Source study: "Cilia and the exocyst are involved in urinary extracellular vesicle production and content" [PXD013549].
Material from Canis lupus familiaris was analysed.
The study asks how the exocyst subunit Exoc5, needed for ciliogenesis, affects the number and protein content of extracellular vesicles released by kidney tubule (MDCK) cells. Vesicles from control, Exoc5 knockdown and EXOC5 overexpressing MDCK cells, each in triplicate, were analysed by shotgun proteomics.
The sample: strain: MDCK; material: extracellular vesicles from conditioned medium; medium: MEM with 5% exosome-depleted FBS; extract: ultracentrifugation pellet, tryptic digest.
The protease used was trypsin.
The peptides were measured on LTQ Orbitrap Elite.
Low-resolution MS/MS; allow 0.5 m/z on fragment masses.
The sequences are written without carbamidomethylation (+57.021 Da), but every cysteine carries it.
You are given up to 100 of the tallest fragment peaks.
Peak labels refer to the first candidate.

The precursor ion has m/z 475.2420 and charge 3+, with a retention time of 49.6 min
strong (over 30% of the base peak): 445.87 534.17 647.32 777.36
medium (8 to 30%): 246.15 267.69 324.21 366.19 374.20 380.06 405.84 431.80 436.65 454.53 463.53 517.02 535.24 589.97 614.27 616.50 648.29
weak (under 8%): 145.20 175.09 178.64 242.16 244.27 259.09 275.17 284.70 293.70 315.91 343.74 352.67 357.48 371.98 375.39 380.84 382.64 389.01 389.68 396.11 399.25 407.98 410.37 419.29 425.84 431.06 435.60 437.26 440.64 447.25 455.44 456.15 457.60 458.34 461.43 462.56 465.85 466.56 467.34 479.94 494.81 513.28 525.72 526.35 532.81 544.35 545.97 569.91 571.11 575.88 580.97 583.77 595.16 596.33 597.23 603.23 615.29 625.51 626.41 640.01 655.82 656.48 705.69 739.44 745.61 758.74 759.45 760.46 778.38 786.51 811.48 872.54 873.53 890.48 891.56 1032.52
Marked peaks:
mz,ion
175.09,y1 +R
246.15,y2 +A
374.20,y3 +Q
534.17,y4 +C
267.69,y4²⁺
647.32,y5 +L
324.21,y5²⁺
405.84,y6²⁺ +Y
569.91,y10²⁺
513.28,b5
614.27,b6 +T
777.36,b7 +Y
890.48,b8 +L
445.87,b8²⁺
525.72,b9²⁺ +C
589.97,b10²⁺ +Q
596.33,b6-H2O
436.65,b8-H2O²⁺
616.50,b11-H2O²⁺
375.39,y3 M+1
535.24,y4 M+1
615.29,b6 M+1
648.29,y5 M+1
778.38,b7 M+1
891.56,b8 M+1
Proposed peptide: REVAGTYLCQAR (99%)
Modifications: only the fixed ones; Formula: C59H98N20O19S; Monoisotopic mass: 1422.7038 Da; Mass error: +0.3 ppm; Intensity explained: 63%; Backbone bonds with an ion: 8 of 11; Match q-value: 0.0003; Organism: Canis lupus; Residues whose order the peaks leave open: R1-E2, V3-G5